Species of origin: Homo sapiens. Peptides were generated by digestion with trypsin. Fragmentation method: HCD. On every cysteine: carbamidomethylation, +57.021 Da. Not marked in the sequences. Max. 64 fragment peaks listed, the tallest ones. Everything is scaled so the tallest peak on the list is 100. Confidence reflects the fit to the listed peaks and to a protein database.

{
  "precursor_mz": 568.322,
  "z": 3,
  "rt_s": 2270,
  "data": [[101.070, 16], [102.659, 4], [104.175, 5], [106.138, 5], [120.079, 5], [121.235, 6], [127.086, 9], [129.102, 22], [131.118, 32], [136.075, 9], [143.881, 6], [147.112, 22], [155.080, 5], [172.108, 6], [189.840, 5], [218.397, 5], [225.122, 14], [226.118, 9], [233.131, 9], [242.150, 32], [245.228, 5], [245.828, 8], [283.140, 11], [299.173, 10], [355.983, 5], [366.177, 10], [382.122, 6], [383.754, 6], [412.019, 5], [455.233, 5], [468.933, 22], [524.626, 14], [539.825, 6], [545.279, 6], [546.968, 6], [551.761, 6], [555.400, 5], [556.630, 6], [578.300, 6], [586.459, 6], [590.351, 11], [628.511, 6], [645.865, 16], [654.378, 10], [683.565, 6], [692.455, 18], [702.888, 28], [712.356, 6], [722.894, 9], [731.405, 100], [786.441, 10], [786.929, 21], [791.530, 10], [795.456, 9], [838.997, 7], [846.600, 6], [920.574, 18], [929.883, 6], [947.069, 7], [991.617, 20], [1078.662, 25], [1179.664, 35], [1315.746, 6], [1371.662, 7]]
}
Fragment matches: 147.112 [y1] | 692.455 [y5] | 920.574 [y7] | 539.825 [y9++] | 1179.664 [y10] | 590.351 [y10++] | 654.378 [y11++] | 702.888 [y12++] | 468.933 [y12+++] | 731.405 [y13++] | 242.150 [b2] | 299.173 [b3] | 712.356 [b7] | 129.102 [y1-H2O] | 645.865 [y11-NH3++] | 722.894 [y13-NH3++] | 786.441 [y14-H2O++] | 786.929 [y14-NH3++] | 225.122 [b2-NH3] | 127.086 [int GP-CO] | 155.080 [int GP] | 226.118 [int PQ] | 283.140 [int QGP] | 101.070 [imm. Q] | 136.075 [imm. Y]
Suggested sequence: LQGPQTSAEVYRILK
Estimated probability: 99%
Other contenders: none in contention
Mods: none
Molecular formula: C76H127N21O23
Theoretical neutral mass: 1701.9414 Da
Bonds covered: 9 of 14
Protein: Glycerol-3-phosphate dehydrogenase 1-like protein (GPD1L, Q8N335)
Species: Homo sapiens
Precursor neutral mass: 1701.944 Da
Stretches of unproven order: L1-Q2, E9-V10, Y11-L14